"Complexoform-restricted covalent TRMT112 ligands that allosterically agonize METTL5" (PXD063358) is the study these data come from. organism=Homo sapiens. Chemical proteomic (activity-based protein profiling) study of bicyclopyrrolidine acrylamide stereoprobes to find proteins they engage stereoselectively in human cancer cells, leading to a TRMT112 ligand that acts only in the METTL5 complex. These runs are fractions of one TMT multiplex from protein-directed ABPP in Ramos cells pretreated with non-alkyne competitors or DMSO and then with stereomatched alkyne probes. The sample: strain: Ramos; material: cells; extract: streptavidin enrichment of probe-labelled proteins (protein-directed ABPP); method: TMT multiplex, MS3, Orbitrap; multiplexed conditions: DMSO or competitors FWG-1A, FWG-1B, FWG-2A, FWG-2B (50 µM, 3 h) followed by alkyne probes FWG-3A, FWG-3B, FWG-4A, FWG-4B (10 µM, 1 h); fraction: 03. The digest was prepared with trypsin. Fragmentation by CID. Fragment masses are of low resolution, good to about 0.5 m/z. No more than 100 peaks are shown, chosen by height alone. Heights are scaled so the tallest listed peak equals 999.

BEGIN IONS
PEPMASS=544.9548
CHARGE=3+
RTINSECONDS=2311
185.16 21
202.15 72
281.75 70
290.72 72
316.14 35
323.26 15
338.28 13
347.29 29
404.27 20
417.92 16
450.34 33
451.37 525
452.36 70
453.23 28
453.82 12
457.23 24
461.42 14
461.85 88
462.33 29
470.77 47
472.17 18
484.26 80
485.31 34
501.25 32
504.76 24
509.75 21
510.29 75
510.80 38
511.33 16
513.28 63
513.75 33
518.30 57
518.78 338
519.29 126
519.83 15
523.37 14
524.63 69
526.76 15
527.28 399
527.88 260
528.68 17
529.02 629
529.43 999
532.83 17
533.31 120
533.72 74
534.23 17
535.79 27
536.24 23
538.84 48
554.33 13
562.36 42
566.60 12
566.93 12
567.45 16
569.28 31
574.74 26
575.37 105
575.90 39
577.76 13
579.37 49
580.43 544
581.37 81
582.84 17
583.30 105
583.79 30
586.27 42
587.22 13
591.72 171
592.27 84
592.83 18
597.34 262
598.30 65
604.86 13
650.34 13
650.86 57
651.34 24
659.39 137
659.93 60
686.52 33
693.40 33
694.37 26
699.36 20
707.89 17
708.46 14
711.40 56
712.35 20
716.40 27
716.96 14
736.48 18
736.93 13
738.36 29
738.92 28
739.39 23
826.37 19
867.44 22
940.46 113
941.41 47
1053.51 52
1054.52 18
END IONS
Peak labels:
580.43  y2
451.37  y1
527.28  b10++
518.78  y6++
597.34  b6
591.72  b11++
659.39  y9++
940.46  b9
575.37  y7++
461.85  y5++ or b9-H2O++
581.37  y2 isotope
484.26  b5
202.15  b2
452.36  y1 isotope
598.30  b6 isotope
711.40  b7
1053.51  b10
579.37  b6-H2O
941.41  b9 isotope
470.77  b9++
562.36  y2-H2O
316.14  b3
485.31  b5 isotope
716.40  y10++
712.35  b7 isotope
1054.52  b10 isotope
Ranking:
1) NSNPALNDNLEK[TMTpro] [0.99]
PTMs: a TMTpro tag on K12
Calculated monoisotopic mass: 1631.8440 Da
Backbone bonds with an ion: 8 of 11
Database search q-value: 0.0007
Protein: Chloride intracellular channel protein 1 (CLIC1, O00299)
Organism: Homo sapiens